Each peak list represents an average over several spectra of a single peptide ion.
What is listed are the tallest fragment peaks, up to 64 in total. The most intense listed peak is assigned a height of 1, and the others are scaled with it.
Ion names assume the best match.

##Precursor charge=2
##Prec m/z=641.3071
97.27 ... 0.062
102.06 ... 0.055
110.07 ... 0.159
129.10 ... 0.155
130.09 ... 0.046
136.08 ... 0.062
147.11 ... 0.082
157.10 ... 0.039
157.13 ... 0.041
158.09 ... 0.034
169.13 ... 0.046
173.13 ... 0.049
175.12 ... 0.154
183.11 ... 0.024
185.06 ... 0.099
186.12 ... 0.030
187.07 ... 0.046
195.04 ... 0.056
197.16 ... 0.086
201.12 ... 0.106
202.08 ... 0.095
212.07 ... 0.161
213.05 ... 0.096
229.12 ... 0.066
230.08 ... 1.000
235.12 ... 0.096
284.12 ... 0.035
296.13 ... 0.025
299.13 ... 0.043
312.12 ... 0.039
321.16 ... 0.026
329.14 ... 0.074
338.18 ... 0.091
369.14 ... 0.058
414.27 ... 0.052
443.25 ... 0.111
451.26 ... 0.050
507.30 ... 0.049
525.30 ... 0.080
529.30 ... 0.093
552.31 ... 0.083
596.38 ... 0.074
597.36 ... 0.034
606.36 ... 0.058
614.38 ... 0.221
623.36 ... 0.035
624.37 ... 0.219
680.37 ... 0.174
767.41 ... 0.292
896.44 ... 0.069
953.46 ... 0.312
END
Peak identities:
m/z 230.08: b2
m/z 953.46: y9
m/z 767.41: y7
m/z 680.37: y6
m/z 212.07: b2-H2O
m/z 129.10: internal-VG-CO
m/z 175.12: y1
m/z 213.05: b2-NH3
m/z 202.08: a2
m/z 338.18: y2
m/z 552.31: y4
m/z 329.14: b3
m/z 896.44: y8
m/z 136.08: imm Y
m/z 369.14: b4-NH3
m/z 451.26: y3
m/z 187.07: internal-GQ(+0.98)
m/z 157.10: internal-VG
m/z 312.12: b3-NH3
m/z 158.09: y1-NH3
m/z 321.16: y2-NH3
Likeliest peptide: DNVGQ(+0.98)SGATIYR
Match probability: 0.99
PTMs: deamidation on Q5
Elemental formula: C53H84N16O21
Theoretical neutral mass: 1280.5997 Da
Intensity explained: 58%
Order taken from the database: D1-N2, G7-A8

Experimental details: Taxon: Escherichia coli. Fragment ions were generated by HCD.